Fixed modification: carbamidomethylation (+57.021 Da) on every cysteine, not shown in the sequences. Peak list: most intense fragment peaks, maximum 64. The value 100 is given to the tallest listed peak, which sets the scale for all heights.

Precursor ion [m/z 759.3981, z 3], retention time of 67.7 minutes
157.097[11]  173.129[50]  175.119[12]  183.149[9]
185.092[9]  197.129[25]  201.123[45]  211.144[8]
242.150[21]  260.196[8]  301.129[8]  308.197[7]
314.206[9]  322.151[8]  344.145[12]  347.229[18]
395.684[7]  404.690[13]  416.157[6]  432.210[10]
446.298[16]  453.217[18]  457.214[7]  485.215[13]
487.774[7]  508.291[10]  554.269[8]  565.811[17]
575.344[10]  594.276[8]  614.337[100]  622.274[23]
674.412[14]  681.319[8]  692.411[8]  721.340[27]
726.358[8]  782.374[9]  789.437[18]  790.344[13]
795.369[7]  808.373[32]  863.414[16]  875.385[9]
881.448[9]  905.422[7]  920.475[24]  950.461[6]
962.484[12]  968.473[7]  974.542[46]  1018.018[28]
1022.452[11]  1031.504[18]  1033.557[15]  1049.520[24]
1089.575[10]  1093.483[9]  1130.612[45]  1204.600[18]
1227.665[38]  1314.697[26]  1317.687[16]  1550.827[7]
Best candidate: AAVPSHYHVSPPLMDVEVSLK [very high]
Error: +2.4 ppm; Protein: TldD protein (tldD, Q1D9D5); Protein positions: 128-148; Protein's organism: Myxococcus xanthus; Observed mass: 2275.172 Da
Ion assignments: y11++ = 614.337; y10 = 1130.612; y11 = 1227.665; y18++ = 1018.018; internal PSHYHV = 721.340; y12 = 1314.697; internal VP = 197.129; y8 = 920.475; b10 = 1049.520; internal PSHYH = 622.274; b3 = 242.150; y3 = 347.229; b10-H2O = 1031.504; y7 = 789.437; y10++ = 565.811; y4 = 446.298; b8 = 863.414; y9 = 1033.557; y6 = 674.412; internal PSHY = 485.215; b9 = 962.484; internal DVE = 344.145; internal PS-CO = 157.097; y5 = 575.344; b8++ = 432.210; internal PS = 185.092; internal PL-CO = 183.149; internal PSH = 322.151; y2 = 260.196; b7 = 726.358; internal PL = 211.144; internal HY = 301.129; internal PLMD = 457.214; y14 = 1550.827; internal PPL = 308.197
Likely also present: TVLDDPNAALGLYR/2 at m/z 759.40, with y1 = 175.119; b2 = 201.123; b3 = 314.206; y4 = 508.291; y6 = 692.411; y9 = 974.542; y10 = 1089.575; y11 = 1204.600; y12 = 1317.687

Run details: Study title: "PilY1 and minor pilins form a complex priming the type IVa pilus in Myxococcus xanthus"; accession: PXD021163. Material from Myxococcus xanthus DK 1622 was analysed. Recorded for this sample: strain: DK1622 derivative. Protease for the digest: trypsin. Measurements were performed with Q Exactive as the instrument.